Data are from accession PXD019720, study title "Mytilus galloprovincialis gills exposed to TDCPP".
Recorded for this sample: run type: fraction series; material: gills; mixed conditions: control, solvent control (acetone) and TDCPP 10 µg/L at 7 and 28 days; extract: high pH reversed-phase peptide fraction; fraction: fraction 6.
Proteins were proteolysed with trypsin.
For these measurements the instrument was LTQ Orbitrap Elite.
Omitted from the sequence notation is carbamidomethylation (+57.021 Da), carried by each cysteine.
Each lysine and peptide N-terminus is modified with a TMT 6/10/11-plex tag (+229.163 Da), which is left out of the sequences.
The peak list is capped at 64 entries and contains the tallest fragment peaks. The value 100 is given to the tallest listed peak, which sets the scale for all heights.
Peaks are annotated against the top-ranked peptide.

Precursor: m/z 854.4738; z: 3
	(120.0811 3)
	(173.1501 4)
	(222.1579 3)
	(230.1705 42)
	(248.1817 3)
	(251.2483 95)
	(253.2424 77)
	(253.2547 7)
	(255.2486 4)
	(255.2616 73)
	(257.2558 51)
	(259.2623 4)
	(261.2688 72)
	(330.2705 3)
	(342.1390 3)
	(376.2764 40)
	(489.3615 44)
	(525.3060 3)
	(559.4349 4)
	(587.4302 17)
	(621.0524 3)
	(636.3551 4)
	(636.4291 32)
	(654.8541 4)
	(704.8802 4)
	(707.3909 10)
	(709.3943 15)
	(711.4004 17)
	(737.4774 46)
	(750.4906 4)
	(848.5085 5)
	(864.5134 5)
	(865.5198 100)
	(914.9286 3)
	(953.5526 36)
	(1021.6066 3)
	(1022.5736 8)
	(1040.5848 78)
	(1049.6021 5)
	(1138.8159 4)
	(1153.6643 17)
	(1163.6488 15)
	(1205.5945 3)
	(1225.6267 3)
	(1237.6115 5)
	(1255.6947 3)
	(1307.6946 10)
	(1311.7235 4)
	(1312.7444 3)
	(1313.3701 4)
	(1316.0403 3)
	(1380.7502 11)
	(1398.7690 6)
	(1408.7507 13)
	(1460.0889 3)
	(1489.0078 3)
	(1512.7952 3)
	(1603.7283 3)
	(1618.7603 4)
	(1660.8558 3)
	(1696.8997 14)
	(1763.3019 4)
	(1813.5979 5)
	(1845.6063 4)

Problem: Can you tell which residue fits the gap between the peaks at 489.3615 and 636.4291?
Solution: Observed 147.0676, residue mass 147.0684, matched to phenylalanine (F).

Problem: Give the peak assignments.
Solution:
immonium F	120.0811
cleaved tag	230.1705
y1	376.2764
y2	489.3615
b5 2+	525.3060
a1	559.4349
b1	587.4302
y3	636.4291
b9 2+	704.8802
y4	737.4774
b2	750.4906
b3	865.5198
y6	953.5526
a5	1021.6066
y7-H2O	1022.5736
y7	1040.5848
b5	1049.6021
y8	1153.6643
b6	1163.6488
b8	1307.6946
y11-H2O	1380.7502
y11	1398.7690
b9	1408.7507
y14	1696.8997

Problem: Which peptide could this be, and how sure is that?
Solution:
* KYDPSNSGTISSETFLK (99%)

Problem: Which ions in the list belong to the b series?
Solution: b1, b2, b3, b5, b6, b8 and b9.